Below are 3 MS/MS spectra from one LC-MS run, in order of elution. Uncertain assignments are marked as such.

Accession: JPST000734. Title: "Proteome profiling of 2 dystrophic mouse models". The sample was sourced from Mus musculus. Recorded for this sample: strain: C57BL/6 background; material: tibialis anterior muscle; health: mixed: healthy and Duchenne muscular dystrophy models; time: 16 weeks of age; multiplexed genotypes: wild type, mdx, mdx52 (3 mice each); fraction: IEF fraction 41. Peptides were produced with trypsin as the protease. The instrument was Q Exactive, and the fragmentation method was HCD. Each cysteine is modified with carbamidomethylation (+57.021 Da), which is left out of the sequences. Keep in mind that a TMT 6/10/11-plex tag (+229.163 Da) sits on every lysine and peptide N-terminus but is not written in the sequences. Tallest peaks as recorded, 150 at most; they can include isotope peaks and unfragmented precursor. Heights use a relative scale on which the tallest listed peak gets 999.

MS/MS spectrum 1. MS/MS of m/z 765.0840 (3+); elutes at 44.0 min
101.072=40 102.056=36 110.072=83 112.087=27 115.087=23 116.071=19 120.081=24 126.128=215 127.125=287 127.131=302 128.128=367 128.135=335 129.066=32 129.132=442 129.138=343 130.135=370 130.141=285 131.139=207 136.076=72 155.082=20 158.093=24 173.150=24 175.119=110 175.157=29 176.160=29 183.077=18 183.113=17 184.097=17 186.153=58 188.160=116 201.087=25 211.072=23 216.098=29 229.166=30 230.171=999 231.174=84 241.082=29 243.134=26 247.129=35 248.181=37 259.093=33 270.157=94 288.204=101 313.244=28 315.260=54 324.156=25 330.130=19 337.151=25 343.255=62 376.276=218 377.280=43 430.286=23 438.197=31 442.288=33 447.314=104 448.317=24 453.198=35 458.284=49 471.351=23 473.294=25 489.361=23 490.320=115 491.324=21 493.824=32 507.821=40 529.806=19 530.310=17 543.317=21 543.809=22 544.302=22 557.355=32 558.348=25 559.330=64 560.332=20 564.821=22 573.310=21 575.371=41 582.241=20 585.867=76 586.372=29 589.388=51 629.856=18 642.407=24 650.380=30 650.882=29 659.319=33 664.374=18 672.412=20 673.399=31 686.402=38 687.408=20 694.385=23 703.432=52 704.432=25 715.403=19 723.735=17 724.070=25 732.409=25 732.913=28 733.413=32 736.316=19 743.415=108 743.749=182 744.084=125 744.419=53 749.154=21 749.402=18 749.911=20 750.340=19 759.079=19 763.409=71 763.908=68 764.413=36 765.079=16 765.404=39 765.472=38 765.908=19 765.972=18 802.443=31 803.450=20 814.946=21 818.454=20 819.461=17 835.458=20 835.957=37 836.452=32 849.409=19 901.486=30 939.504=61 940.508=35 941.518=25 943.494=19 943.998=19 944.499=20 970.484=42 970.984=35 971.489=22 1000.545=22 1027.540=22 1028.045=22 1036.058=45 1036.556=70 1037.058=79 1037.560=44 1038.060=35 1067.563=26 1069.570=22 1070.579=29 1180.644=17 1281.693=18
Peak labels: 376.276 = y1, 447.314 = y2, 575.371 = y3, 703.432 = y4, 818.454 = y5, 343.255 = b1, 430.286 = b2, 559.330 = b3, 672.412 = b4, 543.809 = b7++, 664.374 = b9++, 558.348 = y3-NH3, 686.402 = y4-NH3, 1069.570 = b7-NH3, 315.260 = a1, 743.415 = precursor-CH4SO+++, 759.079 = precursor-NH3+++, 101.072 = imm. Q, 102.056 = imm. E, 112.087 = imm. R-NH3, 230.171 = cleaved tag, 126.128 = reporter, 127.125 = reporter, 127.131 = reporter, 128.128 = reporter, 128.135 = reporter, 129.132 = reporter, 129.138 = reporter, 130.135 = reporter, 130.141 = reporter, 131.139 = reporter, 231.174 = cleaved tag iso1, 377.280 = y1 iso1, 448.317 = y2 iso1, 560.332 = b3 iso1, 687.408 = y4-NH3 iso1, 704.432 = y4 iso1, 743.749 = precursor-CH4SO+++ iso1, 744.084 = precursor-CH4SO+++ iso2, 744.419 = precursor-CH4SO+++ iso3, 819.461 = y5 iso1, 1070.579 = b7-NH3 iso1
Sequence: ISELREELQM[Oxidation]DQQAK picked at isotope +1
Probability: 0.99
Close rivals: none found

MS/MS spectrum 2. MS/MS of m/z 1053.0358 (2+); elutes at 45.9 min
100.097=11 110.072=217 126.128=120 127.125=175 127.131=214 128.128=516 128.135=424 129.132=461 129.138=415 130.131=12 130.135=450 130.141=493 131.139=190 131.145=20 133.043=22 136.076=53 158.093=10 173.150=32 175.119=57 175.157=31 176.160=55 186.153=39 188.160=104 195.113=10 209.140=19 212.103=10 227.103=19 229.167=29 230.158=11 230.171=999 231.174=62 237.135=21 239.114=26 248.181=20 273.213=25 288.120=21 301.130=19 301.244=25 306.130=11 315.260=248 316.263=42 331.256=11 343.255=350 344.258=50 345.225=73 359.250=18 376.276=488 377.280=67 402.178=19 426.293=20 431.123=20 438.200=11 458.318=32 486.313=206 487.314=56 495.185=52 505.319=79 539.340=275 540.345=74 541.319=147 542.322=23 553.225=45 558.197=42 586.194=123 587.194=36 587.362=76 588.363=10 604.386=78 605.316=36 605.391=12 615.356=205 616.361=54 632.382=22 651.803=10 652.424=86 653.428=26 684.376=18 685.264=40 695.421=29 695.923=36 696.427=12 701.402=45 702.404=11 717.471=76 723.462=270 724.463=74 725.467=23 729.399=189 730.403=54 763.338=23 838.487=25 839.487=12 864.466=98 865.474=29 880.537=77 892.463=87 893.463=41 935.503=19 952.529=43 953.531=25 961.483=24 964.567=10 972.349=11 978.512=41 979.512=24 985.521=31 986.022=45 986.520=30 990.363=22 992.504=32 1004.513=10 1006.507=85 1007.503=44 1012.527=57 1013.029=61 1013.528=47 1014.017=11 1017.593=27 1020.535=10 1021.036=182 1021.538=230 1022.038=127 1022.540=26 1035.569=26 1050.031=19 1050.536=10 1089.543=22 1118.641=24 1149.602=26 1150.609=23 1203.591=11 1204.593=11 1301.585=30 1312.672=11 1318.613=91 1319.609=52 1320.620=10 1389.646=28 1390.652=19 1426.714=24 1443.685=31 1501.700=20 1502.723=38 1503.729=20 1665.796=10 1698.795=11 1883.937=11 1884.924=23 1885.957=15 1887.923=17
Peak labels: 376.276 = y1, 539.340 = y2, 652.424 = y3, 723.462 = y4, 838.487 = y5, 952.529 = y6, 343.255 = b1, 486.313 = b2, 615.356 = b3, 729.399 = b4, 892.463 = b5, 1006.507 = b6, 359.250 = y1-NH3, 935.503 = y6-NH3, 1035.569 = y7-CH4SO, 1312.672 = y9-CH4SO, 1426.714 = y10-CH4SO, 1089.543 = b7-CH4SO, 1203.591 = b8-CH4SO, 1318.613 = b9-CH4SO, 1389.646 = b10-CH4SO, 1665.796 = b12-CH4SO, 315.260 = a1, 458.318 = a2, 587.362 = a3, 701.402 = a4, 864.466 = a5, 978.512 = a6, 1021.036 = precursor-CH4SO++, 136.076 = imm. Y, 230.171 = cleaved tag, 126.128 = reporter, 127.125 = reporter, 127.131 = reporter, 128.128 = reporter, 128.135 = reporter, 129.132 = reporter, 129.138 = reporter, 130.131 = reporter, 130.135 = reporter, 130.141 = reporter, 131.139 = reporter, 131.145 = reporter, 231.174 = cleaved tag iso1, 316.263 = a1 iso1, 344.258 = b1 iso1, 377.280 = y1 iso1, 487.314 = b2 iso1, 540.345 = y2 iso1, 588.363 = a3 iso1, 616.361 = b3 iso1, 653.428 = y3 iso1, 702.404 = a4 iso1, 724.463 = y4 iso1, 725.467 = y4 iso2, 730.403 = b4 iso1, 839.487 = y5 iso1, 865.474 = a5 iso1, 893.463 = b5 iso1, 953.531 = y6 iso1, 979.512 = a6 iso1, 1007.503 = b6 iso1, 1021.538 = precursor-CH4SO++ iso1, 1022.038 = precursor-CH4SO++ iso2, 1022.540 = precursor-CH4SO++ iso3, 1204.593 = b8-CH4SO iso1, 1319.609 = b9-CH4SO iso1, 1320.620 = b9-CH4SO iso2, 1390.652 = b10-CH4SO iso1
Sequence: LE[Methyl]ENYNM[Oxidation]NDALYK
Probability: 0.90
Close rivals: none found

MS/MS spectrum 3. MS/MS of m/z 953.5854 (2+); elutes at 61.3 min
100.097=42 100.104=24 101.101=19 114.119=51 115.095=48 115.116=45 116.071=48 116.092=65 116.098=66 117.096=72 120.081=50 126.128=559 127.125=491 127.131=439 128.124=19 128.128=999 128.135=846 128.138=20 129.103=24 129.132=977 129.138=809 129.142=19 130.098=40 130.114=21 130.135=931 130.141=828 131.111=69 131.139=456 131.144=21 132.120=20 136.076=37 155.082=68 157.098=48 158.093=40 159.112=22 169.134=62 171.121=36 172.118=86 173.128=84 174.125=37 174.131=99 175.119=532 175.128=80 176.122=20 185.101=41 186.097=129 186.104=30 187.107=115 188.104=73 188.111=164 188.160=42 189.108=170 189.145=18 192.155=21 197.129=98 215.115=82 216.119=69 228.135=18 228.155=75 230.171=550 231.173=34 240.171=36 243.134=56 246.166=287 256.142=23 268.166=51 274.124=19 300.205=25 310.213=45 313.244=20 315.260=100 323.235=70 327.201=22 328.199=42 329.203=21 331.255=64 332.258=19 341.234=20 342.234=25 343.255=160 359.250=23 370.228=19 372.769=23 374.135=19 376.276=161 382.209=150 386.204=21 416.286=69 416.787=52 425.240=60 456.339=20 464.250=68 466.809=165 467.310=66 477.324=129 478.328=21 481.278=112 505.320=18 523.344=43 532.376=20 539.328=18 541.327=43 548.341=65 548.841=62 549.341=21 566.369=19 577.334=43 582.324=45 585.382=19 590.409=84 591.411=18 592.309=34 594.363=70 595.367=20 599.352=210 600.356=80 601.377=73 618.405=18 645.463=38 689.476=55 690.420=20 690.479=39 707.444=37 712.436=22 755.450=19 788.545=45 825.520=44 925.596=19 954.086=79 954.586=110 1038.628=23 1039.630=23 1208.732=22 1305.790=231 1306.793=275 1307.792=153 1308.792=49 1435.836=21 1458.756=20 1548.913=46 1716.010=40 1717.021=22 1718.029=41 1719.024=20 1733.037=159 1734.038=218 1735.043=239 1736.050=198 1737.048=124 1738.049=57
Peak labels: none
Sequence: unassigned